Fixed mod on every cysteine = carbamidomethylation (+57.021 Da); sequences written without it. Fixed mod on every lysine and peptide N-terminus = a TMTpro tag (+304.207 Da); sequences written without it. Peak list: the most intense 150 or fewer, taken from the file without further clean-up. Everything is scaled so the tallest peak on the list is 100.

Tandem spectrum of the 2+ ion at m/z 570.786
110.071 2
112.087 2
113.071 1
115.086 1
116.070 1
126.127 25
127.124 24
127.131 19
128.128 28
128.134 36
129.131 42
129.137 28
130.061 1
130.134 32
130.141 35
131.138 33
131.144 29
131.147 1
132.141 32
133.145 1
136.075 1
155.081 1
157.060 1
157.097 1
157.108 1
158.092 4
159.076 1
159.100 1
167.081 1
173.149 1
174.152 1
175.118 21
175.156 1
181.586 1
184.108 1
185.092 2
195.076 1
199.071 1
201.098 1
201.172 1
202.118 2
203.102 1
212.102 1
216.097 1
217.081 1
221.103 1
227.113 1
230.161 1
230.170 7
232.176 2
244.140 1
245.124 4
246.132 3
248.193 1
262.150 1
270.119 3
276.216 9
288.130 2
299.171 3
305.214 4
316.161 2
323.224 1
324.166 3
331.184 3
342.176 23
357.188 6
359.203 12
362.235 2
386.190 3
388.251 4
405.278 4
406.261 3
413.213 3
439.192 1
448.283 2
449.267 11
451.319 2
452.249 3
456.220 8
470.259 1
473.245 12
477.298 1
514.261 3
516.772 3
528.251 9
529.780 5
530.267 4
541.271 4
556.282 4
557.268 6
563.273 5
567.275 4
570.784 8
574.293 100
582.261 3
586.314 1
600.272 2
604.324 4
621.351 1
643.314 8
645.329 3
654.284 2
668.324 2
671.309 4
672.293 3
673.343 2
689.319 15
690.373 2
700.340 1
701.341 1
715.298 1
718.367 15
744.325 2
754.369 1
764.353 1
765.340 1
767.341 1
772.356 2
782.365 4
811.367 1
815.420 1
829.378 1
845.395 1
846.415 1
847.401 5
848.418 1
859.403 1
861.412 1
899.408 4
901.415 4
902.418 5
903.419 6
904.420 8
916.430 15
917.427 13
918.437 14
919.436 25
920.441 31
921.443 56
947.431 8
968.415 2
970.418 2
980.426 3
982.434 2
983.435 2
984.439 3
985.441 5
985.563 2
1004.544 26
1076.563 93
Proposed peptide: M[Oxidation]N[Deamidated]TNPSR
Probability correct: 0.99
Modifications: oxidation on M1 and deamidation on N2
Chemical formula: C39[13C]7H78N12[15N]2O17S
Cleavages seen: 6 of 6
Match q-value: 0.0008
Observed mass: 1139.557 Da
Order taken from the database: none
Fragment annotation: 112.087 [immonium R-17], 126.127 [tag reporter], 127.124 [tag reporter], 127.131 [tag reporter], 128.128 [tag reporter], 128.134 [tag reporter], 129.131 [tag reporter], 129.137 [tag reporter], 130.134 [tag reporter], 130.141 [tag reporter], 131.138 [tag reporter], 131.144 [tag reporter], 131.147 [tag reporter], 132.141 [tag reporter], 133.145 [tag reporter], 157.108 [y1-18], 158.092 [y1-17], 175.118 [y1], 244.140 [y2-18], 245.124 [y2-17], 262.150 [y2], 305.214 [whole tag], 342.176 [y3-17], 359.203 [y3], 452.249 [b1], 456.220 [y4-17], 473.245 [y4], 556.282 [y5-18], 557.268 [y5-17], 567.275 [b2], 570.784 [precursor^2+], 574.293 [y5], 604.324 [b3-64], 668.324 [b3], 671.309 [y6-18], 672.293 [y6-17], 689.319 [y6], 718.367 [b4-64], 754.369 [a4], 764.353 [b4-18], 765.340 [b4-17], 782.365 [b4], 815.420 [b5-64], 861.412 [b5-18]

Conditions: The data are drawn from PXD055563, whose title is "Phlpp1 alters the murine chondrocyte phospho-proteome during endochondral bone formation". The sample under study is from Mus musculus. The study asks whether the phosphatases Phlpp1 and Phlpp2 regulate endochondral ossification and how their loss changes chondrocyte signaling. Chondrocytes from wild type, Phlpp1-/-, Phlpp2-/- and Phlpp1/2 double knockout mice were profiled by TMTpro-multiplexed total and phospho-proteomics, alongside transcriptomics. Sample details: material: chondrocytes; extract: total protein (unenriched); fraction: 12. Digestion was done with trypsin. The mass spectrometer used for acquisition was Orbitrap Fusion Lumos.